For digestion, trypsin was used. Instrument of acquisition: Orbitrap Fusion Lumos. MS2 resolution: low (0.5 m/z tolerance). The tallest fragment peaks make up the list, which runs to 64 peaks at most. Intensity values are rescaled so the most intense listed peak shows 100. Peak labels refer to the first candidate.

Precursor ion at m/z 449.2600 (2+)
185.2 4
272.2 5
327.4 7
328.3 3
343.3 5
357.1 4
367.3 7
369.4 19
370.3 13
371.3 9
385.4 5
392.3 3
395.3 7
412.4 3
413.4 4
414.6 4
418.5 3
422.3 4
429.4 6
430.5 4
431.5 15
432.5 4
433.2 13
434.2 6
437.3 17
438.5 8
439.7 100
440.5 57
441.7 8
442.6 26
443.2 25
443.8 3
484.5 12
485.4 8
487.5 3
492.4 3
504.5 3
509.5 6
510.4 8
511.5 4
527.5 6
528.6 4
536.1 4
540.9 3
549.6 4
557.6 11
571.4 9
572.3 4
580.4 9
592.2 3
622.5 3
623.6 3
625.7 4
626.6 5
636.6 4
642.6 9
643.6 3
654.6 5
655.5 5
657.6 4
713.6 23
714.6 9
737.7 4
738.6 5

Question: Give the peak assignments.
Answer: y2 +PR at 272.2, y3 +L at 385.4, y4 +G at 442.6, y5 +E at 571.4, y6 +A at 642.6, y7 +A at 713.6, b2 +AL at 185.2, b4 +AA at 327.4, b7 +EGL at 626.6, y5 iso1 at 572.3, y6 iso1 at 643.6, y7 iso1 at 714.6

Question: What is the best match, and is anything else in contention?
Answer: {"ALAAEGLPR": "98%"}